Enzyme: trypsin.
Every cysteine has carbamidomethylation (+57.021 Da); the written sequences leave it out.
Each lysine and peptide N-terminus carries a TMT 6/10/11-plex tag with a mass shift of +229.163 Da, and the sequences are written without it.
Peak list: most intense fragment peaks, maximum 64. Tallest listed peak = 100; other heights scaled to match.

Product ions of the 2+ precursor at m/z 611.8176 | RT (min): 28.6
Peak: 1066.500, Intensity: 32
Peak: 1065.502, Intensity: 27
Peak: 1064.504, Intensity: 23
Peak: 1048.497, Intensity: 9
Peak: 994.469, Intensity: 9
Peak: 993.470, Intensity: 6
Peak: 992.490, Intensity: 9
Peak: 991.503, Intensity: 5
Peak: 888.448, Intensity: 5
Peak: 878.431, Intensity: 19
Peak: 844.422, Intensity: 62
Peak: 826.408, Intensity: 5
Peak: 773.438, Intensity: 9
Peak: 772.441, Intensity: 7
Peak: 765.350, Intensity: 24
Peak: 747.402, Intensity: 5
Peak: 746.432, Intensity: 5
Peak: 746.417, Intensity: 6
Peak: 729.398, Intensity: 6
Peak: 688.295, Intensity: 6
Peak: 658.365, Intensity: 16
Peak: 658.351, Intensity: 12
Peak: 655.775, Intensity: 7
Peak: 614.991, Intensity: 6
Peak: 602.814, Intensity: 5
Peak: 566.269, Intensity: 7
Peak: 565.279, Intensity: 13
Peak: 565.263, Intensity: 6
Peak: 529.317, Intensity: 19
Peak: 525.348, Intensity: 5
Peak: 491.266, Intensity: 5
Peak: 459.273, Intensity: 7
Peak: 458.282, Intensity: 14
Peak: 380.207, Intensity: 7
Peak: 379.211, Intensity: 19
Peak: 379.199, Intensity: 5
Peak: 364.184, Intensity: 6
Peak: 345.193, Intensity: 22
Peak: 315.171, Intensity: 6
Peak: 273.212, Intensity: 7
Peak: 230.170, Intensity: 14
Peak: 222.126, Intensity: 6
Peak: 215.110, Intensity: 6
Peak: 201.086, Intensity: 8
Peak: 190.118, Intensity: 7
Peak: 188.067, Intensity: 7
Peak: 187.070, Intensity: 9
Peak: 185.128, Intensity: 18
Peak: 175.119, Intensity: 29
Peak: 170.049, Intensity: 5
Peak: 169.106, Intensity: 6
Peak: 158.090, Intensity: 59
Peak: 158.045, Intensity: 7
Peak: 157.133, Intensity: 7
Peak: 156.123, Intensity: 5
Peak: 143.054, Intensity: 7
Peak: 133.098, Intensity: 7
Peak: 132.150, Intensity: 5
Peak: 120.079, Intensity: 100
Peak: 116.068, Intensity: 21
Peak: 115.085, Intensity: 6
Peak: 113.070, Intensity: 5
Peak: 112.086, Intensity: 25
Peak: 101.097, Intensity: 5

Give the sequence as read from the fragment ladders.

Precursor m/z 611.8176 at 2+ works out to 1221.621 Da neutral mass.

y series | from C-terminus | start H2O + H+ (19.018):
y1 175.119: +156.101 = R
y3 379.211: +204.092 = a gap, perhaps F + G
y(n) 565.279: +186.068 = a gap, perhaps W, or A + D, or E + G
y(n) 765.350: +200.071 = a gap, perhaps A + E
y(n) 878.431: +113.081 = L/I
MH+ - last y ion: 344.20 = D with the terminal +229.16

b ions in order from the N-terminus, measured from a proton (1.007):
b1 345.193: +344.186 = D with the terminal +229.16
b2 458.282: +113.089 = L/I
b3 529.317: +71.035 = A
b4 658.365: +129.048 = E
b5 729.398: +71.033 = A
b6 844.422: +115.024 = D
b7 991.503: +147.081 = F
Last b -> MH+ - H2O (whole peptide): 213.11 = a gap, perhaps G + R, or N + V

Joining the ladders at b 991.503 and y 175.119: 57.01 = G

Record: peptide DLAEADFGR, matched; mass 1221.619 Da, calculated. The masses do not tell L from I, so that choice is not read from the ladders.

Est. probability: 99%
Fragment matches:
immonium R-NH3 112.086
immonium F 120.079
internal-LA-CO 157.133
y1-NH3 158.090
y1 175.119
internal-LA 185.128
internal-AD 187.070
internal-AE 201.086
y2-NH3 215.110
tag ion 230.170
b1 345.193
y3 379.211
b2 458.282
b3 529.317
y5 565.279
precursor-H2O 2+ 602.814
b4 658.365
b5 729.398
y7 765.350
b6-H2O 826.408
b6 844.422
y8 878.431
b7 991.503
b8 1048.497